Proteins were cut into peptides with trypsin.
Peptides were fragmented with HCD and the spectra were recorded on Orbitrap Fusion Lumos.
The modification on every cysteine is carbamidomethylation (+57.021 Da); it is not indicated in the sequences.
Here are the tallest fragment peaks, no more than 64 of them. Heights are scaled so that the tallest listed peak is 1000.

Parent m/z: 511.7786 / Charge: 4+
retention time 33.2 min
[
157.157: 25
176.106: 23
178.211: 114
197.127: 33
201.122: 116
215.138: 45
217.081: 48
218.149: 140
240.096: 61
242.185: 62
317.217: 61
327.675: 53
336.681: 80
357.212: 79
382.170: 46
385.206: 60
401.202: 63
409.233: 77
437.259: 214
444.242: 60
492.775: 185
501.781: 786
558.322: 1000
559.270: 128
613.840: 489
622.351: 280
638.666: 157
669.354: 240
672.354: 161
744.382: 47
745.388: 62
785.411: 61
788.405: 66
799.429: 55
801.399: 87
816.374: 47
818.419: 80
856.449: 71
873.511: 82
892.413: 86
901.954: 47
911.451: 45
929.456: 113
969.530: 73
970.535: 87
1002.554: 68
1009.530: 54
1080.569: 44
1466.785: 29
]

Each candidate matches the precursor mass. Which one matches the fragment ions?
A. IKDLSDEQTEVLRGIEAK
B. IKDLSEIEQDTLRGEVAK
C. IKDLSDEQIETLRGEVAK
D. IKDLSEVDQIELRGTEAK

Chosen: C (IKDLSDEQIETLRGEVAK). Matches among the b and y ions: 12 for A, 8 for B, 17 for C and 5 for D.

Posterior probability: 0.99
Fragment annotation: y10²⁺ 558.32, y9²⁺ 501.78, y11-NH3²⁺ 613.84, y11²⁺ 622.35, y8²⁺ 437.26, y9-H2O²⁺ 492.78, b6 672.35, y2 218.15, y2-NH3 201.12, b8 929.46, b7 801.40, y8 873.51, b6²⁺ 336.68, b3 357.21, y9 1002.55, b7²⁺ 401.20, b2 242.19, y3 317.22, int. KDLS 444.24, b6-H2O²⁺ 327.68, y16²⁺ 901.95, y13²⁺ 744.38, int. TL 215.14, b8-H2O 911.45, int. TL-H2O 197.13